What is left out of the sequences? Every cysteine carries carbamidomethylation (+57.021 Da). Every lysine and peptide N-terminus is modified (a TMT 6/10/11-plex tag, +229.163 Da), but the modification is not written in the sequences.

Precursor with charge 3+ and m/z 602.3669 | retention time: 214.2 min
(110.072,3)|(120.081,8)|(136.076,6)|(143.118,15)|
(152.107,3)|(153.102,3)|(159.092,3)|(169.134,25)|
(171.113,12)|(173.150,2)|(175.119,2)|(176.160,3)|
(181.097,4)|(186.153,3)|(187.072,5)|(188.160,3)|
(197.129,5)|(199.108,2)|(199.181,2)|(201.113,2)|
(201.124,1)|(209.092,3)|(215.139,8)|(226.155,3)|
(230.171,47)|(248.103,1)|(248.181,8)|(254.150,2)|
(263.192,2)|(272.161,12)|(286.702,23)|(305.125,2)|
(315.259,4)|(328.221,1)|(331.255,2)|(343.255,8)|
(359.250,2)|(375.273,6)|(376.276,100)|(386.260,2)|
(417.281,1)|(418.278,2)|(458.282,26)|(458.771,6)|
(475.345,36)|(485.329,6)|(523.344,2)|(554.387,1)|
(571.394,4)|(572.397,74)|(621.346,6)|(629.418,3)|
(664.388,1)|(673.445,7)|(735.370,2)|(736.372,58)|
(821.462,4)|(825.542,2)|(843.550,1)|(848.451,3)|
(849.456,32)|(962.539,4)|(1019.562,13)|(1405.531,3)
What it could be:
- LDYDLIGLTPVK - almost certain
Monoisotopic mass: 1804.0752 Da
Explained intensity: 84%
Bonds covered: 11 of 11
Observed mass: 1804.079 Da
Residues whose order the peaks leave open: none
Explained peaks:
imm Y	136.08
int IG-CO	143.12
int PV-CO	169.13
int IG	171.11
int TP-H2O	181.10
int PV	197.13
int TP	199.11
int LT	215.14
cleaved tag	230.17
int GLT-H2O	254.15
int GLT	272.16
y3²⁺	286.70
a1	315.26
y4-H2O²⁺	328.22
b1	343.26
y1-NH3	359.25
y1	376.28
b2	458.28
y2	475.35
y3-H2O	554.39
y3	572.40
b3	621.35
y4	673.45
b4	736.37
a5	821.46
y6-H2O	825.54
y6	843.55
b5	849.46
b6	962.54
b7	1019.56

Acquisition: This one is from Emiliania huxleyi. Digestion: trypsin. Mass spectrometer: Q Exactive HF. Fragmentation method: HCD.